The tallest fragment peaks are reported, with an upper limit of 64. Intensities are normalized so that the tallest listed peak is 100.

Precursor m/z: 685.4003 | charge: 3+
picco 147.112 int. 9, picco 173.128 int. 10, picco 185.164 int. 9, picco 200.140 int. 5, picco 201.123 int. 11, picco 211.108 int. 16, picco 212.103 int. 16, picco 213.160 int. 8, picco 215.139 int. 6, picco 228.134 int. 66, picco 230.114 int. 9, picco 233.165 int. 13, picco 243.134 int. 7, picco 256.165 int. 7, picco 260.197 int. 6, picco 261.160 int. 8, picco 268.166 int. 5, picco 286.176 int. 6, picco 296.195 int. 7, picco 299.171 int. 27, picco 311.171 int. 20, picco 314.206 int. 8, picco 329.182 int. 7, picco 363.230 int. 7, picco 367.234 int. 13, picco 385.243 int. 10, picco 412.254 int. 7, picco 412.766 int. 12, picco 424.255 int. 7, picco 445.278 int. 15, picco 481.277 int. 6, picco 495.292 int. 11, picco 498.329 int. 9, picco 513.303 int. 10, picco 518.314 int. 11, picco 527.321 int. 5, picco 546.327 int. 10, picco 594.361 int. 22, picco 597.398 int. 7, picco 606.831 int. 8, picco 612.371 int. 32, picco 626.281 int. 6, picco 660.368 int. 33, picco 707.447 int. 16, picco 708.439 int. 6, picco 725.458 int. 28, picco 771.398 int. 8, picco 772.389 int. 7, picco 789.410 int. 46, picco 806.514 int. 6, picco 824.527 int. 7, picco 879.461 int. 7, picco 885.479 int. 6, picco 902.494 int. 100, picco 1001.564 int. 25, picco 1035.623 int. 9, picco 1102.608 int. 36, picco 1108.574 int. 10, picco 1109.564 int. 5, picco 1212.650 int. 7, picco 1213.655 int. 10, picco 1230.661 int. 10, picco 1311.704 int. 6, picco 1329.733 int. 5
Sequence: VQALTVIVQTVIENTGGALK (very strong)
Calculated mass: 2053.1783 Da
Bonds covered: 16 of 19
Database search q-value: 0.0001
Protein: Fatty acid synthase (PSYICH_LOCUS15116, A0A9P0DBQ1)
Species: Psylliodes chrysocephalus
Order not shown by the fragments: V1-Q2, G16-A18
Annotation: 147.112 is y1, 260.197 is y2, 445.278 is y5, 546.327 is y6, 660.368 is y7, 789.410 is y8, 902.494 is y9, 1001.564 is y10, 1102.608 is y11, 1230.661 is y12, 1329.733 is y13, 228.134 is b2, 299.171 is b3, 412.254 is b4, 513.303 is b5, 612.371 is b6, 725.458 is b7, 824.527 is b8, 314.206 is y3-NH3, 771.398 is y8-H2O, 772.389 is y8-NH3, 1212.650 is y12-H2O, 1213.655 is y12-NH3, 606.831 is y12-H2O²⁺, 211.108 is b2-NH3, 495.292 is b5-H2O, 594.361 is b6-H2O, 707.447 is b7-H2O, 806.514 is b8-H2O, 1035.623 is b10-H2O, 200.140 is a2, 173.128 is TV-CO internal, 185.164 is VI-CO internal, 201.123 is TV internal, 212.103 is QT-H2O internal, 213.160 is VI internal, 215.139 is LT internal, 230.114 is QT internal, 243.134 is IE internal, 268.166 is ALT-H2O internal, 286.176 is ALT internal, 311.171 is VQT-H2O internal, 329.182 is VQT internal, 385.243 is ALTV internal

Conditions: Biological source: Psylliodes chrysocephalus. Recorded for this sample: material: whole body, adult females (pool of 4). Digestion was done with trypsin. These are HCD spectra acquired on Q Exactive.